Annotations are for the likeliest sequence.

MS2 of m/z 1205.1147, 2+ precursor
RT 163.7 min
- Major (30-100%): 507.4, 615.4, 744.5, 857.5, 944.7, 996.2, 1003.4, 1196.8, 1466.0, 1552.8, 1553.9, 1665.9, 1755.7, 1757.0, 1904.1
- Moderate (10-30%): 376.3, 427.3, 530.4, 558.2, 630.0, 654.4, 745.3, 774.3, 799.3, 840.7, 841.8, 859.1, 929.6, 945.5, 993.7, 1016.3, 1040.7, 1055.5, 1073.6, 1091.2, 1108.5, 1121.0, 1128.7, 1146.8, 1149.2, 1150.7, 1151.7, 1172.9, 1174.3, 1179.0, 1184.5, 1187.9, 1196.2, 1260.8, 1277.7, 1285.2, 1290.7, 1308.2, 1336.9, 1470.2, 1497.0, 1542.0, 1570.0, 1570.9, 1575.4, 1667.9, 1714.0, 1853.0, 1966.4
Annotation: 376.3 [y1]; 507.4 [y2]; 654.4 [y3]; 1003.4 [y5]; 1150.7 [y6]; 1336.9 [y8]; 1466.0 [y9]; 1552.8 [y10]; 1665.9 [y11]; 558.2 [b3]; 615.4 [b4]; 744.5 [b5]; 857.5 [b6]; 944.7 [b7]; 1073.6 [b8]; 1570.0 [b12]; 1755.7 [b13]; 427.3 [b2-H2O]; 530.4 [a3]; 840.7 [y4 or b6-NH3]; 1196.2 [prec-H2O^2+]; 945.5 [b7 M+1]; 1553.9 [y10 M+1]; 1570.9 [b12 M+1]
Suggested sequence: [TMT6plex]-QSLGELSEEGFYWFMK[TMT6plex]
Reliability: 99%
Mods: a TMT 6/10/11-plex tag on the N-terminus and a TMT 6/10/11-plex tag on K16
Formula: C107[13C]8H167N21[15N]2O31S
Matched intensity: 52%
Bonds covered: 12 of 15
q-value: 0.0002
Neutral mass: 2408.215 Da

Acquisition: organism=Paratrimastix pyriformis. Conditions of this sample: material: cells; tmt channels: differential centrifugation subcellular fractions (LOPIT). Digestion of the proteins employed trypsin. The mass spectrometer used was Orbitrap Fusion, with CID as the fragmentation method. Expect fragment mass errors of up to 0.5 m/z.